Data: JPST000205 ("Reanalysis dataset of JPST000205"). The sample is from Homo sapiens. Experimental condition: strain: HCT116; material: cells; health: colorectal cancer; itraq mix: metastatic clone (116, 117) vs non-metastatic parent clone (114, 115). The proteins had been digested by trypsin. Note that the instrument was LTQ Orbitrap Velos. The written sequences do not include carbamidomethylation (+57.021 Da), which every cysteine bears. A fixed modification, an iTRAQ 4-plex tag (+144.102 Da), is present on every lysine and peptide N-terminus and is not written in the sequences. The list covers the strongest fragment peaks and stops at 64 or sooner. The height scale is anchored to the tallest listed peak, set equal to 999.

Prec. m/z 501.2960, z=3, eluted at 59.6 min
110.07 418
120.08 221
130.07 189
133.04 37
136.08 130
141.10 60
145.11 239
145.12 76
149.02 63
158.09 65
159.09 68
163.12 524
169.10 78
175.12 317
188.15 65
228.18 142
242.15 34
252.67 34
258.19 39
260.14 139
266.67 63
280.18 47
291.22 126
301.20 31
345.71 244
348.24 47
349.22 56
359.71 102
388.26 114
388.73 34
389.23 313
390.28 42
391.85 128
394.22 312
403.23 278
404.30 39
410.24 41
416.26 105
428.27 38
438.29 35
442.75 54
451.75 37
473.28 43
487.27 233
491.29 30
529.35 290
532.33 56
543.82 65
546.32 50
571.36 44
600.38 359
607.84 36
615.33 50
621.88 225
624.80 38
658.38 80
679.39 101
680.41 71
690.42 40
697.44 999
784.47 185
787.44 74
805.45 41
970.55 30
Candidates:
  DKWSPALQIR, probability 99%
Modified residues: only the fixed ones | Formula: C63[13C]6H112N18[15N]2O17 | Monoisotopic mass: 1500.8656 Da | Share of listed intensity explained: 54% | Bonds covered: 9 of 9 | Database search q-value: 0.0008 | Stretches of unproven order: none
Assigned peaks: int(PA-CO) = 141.10, y1-NH3 = 158.09, imm W = 159.09, int(PA) = 169.10, y1 = 175.12, int(LQ) = 242.15, b1 = 260.14, b2^2 = 266.67, y6^2 = 349.22, b3^2 = 359.71, b4-H2O^2 = 394.22, b4^2 = 403.23, y3 = 416.26, b5-H2O^2 = 442.75, b5^2 = 451.75, b6^2 = 487.27, y4 = 529.35, b2 = 532.33, b7^2 = 543.82, int(KWS) = 546.32, y5 = 600.38, b8^2 = 607.84, y9^2 = 621.88, y6-NH3 = 680.41, a3 = 690.42, y6 = 697.44, y7 = 784.47, b4-H2O = 787.44, b4 = 805.45, y8 = 970.55